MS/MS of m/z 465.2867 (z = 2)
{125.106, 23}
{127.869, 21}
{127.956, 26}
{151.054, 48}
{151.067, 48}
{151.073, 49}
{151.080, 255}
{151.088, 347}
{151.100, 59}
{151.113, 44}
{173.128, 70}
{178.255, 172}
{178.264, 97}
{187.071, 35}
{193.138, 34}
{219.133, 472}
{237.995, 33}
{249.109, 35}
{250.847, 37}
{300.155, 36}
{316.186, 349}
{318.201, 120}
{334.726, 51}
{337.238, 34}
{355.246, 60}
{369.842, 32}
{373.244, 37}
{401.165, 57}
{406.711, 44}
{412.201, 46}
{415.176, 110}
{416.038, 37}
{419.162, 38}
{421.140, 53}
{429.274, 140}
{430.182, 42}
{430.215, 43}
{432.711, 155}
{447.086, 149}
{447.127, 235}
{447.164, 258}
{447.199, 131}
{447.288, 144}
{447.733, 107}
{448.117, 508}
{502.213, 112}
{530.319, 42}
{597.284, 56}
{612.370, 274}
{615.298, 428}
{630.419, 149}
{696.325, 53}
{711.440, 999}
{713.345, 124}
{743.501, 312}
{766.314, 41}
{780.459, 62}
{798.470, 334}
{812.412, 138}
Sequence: GEIKIAVSI, almost certain, 99%
Modified residues: none
Molecular formula: C42H76N10O13
Calculated monoisotopic mass: 928.5593 Da
Bonds covered: 5 of 8
From protein: Constitutive coactivator of PPAR-gamma-like protein 1 (FAM120A, Q9NZB2)
Residues: 579-587
Order taken from the database: G1-E2, K4-A6
Ion assignments: 219.133 is y2+, 318.201 is y3+, 630.419 is y6+, 743.501 is y7+, 187.071 is b2+, 300.155 is b3+, 612.370 is b6+, 711.440 is b7+, 798.470 is b8+, 780.459 is b8-H2O+

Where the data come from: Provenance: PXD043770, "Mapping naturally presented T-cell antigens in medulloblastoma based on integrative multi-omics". The sample under study is from Homo sapiens. The workflow contained no protease digestion step. Instrument: Orbitrap Fusion Lumos, CID.